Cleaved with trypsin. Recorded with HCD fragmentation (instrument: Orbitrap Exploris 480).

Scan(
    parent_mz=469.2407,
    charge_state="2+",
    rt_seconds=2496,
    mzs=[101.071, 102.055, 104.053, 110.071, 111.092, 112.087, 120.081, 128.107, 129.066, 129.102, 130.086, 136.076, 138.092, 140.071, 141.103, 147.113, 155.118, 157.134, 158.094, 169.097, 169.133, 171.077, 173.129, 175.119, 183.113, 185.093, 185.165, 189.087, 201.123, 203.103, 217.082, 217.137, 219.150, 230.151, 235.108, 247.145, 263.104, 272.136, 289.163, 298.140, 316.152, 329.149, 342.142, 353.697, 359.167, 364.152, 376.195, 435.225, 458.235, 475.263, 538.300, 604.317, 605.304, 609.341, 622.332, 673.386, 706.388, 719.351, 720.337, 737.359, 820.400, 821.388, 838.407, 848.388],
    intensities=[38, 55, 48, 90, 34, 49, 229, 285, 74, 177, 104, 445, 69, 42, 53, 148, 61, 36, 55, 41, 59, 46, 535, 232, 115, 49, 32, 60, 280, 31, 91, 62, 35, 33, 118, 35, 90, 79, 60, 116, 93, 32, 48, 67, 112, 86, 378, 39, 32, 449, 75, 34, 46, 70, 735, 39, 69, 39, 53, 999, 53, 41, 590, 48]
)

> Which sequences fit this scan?
#1 VTDFVSNR	99%

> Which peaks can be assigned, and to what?
737.359 = y6, 622.332 = y5, 838.407 = y7, 173.129 = a2, 475.263 = y4, 376.195 = y3, 201.123 = b2, 175.119 = y1, 120.081 = immonium F, 235.108 = internal DF-CO, 298.140 = b3-H2O, 183.113 = b2-H2O, 359.167 = y3-NH3, 316.152 = b3, 217.082 = internal TD, 263.104 = internal DF, 364.152 = internal TDF, 272.136 = y2-NH3, 189.087 = internal TD-CO, 289.163 = y2, 158.094 = y1-NH3, 820.400 = y7-H2O, 720.337 = y6-NH3, 112.087 = immonium R-NH3, 605.304 = y5-NH3, 821.388 = y7-NH3, 719.351 = y6-H2O, 247.145 = internal FV, 219.150 = internal FV-CO, 604.317 = y5-H2O, 458.235 = y4-NH3

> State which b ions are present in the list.
b2 and b3.

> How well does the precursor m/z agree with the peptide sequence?
Theoretical m/z 469.2405; mass error +0.4 ppm.